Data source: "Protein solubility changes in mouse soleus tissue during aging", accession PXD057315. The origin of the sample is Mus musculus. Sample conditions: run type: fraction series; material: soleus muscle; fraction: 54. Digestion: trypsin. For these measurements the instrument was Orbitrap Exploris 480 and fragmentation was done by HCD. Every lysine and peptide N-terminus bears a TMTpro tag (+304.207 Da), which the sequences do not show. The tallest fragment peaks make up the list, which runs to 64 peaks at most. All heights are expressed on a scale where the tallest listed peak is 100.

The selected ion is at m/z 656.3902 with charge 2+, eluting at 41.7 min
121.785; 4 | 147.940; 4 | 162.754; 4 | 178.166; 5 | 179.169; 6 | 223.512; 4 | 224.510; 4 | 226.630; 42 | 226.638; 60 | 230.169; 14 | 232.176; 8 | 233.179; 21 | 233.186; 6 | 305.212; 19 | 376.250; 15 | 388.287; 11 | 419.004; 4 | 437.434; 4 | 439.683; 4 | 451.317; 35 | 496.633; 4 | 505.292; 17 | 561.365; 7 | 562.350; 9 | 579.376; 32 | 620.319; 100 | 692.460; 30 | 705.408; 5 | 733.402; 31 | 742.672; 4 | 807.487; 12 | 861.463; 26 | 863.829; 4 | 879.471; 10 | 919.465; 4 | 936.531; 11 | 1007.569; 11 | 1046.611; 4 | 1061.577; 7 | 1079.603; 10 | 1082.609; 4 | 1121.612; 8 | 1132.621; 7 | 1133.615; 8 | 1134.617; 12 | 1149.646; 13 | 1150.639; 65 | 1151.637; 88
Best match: AEDVAAK
Reliability: more likely than not
Close rivals: -
Identified fragments: 305.212 tag ion; 376.250 b1; 451.317 y1; 505.292 b2; 620.319 b3; 692.460 y4; 807.487 y5; 861.463 b6; 936.531 y6